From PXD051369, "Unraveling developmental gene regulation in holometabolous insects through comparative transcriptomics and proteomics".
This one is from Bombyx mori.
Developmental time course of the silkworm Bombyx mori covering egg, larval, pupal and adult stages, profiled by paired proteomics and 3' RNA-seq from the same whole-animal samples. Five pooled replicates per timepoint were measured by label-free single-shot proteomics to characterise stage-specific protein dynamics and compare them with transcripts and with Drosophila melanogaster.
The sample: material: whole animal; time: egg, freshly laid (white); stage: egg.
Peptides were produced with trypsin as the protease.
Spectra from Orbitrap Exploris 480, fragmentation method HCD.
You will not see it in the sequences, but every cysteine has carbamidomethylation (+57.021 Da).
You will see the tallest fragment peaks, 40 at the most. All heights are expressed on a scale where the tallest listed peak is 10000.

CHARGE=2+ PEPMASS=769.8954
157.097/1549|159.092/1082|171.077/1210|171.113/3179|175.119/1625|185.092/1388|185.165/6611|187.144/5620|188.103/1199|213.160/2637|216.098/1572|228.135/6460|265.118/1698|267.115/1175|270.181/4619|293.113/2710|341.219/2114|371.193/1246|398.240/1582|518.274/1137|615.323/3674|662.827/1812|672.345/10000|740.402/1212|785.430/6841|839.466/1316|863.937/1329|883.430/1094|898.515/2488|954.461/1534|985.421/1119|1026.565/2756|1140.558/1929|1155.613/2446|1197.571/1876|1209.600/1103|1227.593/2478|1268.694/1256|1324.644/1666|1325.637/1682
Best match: TIPSDGEVLTFTMK [85%] / something else [15%]
Formula: C68H111N15O23S | Precursor error: +4.2 ppm | Matched intensity: 18% | Backbone bonds with an ion: 5 of 13 | From protein: Mitochondrial aldehyde dehydrogenase (692889, Q2F5Y9) | Termini: one end was not made by the enzyme | Order not shown by the fragments: T1-I2, D5-E7, L9-K14
Marked peaks: a2 at 187.144, y12++ at 662.827, y6 at 740.402, y7 at 839.466, y10 at 1140.558, y11 at 1227.593, y12 at 1324.644, y12 13C at 1325.637